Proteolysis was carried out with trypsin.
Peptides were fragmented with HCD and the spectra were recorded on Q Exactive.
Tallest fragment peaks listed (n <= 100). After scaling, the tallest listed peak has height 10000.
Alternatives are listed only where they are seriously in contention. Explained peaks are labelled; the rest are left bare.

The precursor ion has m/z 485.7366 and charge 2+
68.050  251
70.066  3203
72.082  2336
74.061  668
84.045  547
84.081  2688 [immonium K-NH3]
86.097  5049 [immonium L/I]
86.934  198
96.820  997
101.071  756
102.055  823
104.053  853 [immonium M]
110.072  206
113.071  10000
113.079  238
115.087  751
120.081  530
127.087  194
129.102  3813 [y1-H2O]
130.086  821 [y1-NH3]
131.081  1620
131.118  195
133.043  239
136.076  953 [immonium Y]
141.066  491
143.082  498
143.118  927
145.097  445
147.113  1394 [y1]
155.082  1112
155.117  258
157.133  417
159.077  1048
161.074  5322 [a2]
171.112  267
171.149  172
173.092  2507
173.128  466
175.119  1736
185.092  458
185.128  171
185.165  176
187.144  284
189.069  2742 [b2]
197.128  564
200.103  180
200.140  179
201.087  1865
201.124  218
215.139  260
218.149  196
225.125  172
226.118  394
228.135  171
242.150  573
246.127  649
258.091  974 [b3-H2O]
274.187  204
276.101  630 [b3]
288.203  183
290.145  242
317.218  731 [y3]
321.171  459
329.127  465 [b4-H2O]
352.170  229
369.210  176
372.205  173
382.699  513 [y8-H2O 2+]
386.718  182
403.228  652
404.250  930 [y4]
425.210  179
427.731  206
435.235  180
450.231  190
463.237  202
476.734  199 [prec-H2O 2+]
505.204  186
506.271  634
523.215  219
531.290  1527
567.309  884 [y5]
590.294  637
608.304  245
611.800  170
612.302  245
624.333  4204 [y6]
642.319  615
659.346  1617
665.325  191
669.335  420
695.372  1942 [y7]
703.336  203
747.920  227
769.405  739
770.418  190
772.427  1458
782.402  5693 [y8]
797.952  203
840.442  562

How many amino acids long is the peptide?
10 residues.

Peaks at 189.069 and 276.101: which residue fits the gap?
The spacing comes out at 87.032. That corresponds to serine (S), residue mass 87.032.

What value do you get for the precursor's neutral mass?
969.459 Da, where the mass equals 2 times (m/z − 1.00728).

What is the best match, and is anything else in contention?
GMSAGYSGIK
Confidence: 99%